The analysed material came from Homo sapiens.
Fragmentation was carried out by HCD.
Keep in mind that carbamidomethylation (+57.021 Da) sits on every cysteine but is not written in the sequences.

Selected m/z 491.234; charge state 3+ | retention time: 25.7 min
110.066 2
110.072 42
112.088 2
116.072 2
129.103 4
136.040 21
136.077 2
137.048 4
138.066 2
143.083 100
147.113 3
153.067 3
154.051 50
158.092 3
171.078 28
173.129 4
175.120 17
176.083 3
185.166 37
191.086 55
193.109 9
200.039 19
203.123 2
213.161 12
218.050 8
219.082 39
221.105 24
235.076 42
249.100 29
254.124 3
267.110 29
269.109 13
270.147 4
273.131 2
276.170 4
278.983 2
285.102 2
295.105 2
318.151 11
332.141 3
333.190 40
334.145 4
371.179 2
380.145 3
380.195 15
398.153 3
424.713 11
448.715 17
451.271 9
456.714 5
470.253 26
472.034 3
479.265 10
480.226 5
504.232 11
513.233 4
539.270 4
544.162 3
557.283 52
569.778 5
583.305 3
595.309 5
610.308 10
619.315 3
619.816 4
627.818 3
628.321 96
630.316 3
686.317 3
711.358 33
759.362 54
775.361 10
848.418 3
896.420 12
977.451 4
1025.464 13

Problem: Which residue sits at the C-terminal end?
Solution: The residue is arginine (R).

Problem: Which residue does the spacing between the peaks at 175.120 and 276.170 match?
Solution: Gap: 101.050 | Match: threonine (T) | Residue mass: 101.048

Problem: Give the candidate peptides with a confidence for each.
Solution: SM[Oxidation]VIEHMASHGTR - 0.99

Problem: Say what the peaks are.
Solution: 110.07 Imm-H | 112.09 Imm-R-NH3 | 158.09 y1-NH3 | 171.08 b2-CH4SO | 175.12 y1 | 185.17 internal VI-CO | 213.16 internal VI | 235.08 b2 | 249.10 internal EH-H2O | 267.11 internal EH | 269.11 internal HM | 270.15 b3-CH4SO | 276.17 y2 | 333.19 y3 | 334.15 b3 | 371.18 y7-H2O++ | 380.20 internal IEH | 398.15 internal EHM | 448.72 y8++ | 470.25 y4 | 479.27 internal VIEH | 504.23 y9-H2O++ | 513.23 y9++ | 539.27 y5-H2O | 557.28 y5 | 569.78 y10++ | 610.31 y6-H2O | 619.32 y11++ | 619.82 y11++ iso1 | 628.32 y6 | 759.36 y7 | 896.42 y8 | 1025.46 y9

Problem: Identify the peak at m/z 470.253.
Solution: Ion y4 is the peak at m/z 470.253: the last 4 residues (HGTR), charge 1+.

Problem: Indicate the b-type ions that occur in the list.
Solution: b2 and b3.

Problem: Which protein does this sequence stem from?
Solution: Thioredoxin reductase 2, mitochondrial (TXNRD2, Q9NNW7), residues 262 to 274.